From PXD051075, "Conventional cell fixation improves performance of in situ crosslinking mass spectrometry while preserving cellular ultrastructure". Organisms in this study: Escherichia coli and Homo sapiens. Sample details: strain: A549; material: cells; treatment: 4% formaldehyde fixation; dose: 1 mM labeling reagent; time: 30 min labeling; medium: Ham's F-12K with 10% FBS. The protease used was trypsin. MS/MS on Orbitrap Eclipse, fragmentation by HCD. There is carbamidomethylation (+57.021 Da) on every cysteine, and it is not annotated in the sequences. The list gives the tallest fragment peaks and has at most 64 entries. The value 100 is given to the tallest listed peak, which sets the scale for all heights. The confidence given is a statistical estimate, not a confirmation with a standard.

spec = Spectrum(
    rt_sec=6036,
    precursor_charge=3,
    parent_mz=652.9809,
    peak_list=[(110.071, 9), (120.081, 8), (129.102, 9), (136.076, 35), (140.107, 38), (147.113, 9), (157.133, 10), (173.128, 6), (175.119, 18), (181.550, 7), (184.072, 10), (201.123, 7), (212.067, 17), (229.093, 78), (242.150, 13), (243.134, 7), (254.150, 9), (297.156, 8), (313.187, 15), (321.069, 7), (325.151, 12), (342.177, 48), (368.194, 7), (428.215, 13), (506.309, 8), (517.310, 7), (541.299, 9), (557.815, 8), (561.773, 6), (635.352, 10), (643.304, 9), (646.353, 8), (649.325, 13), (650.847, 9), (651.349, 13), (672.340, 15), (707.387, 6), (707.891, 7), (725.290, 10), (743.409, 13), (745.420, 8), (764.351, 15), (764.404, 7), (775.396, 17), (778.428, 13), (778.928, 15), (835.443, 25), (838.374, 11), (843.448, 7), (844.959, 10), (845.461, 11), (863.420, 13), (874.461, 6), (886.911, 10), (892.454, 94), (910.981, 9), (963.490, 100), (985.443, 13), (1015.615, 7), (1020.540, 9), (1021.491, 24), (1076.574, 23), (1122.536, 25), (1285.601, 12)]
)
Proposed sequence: K(+56.03)GADIMYTGTVDCWRK (90%)
Mods: propionylation on K1
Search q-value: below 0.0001
Residues the ladder does not order: G9-T10, C13-R15
Fragment matches:
136.076 imm(Y)
1122.536 y9
1021.491 y8
764.351 y5
313.187 b3
672.340 b6
649.325 y4
242.150 b2
863.420 y6
428.215 b4
1285.601 y10
157.133 a1
886.911 y15(2+)
541.299 b5
147.113 y1
129.102 y1-18
643.304 y10(2+)
561.773 y9(2+)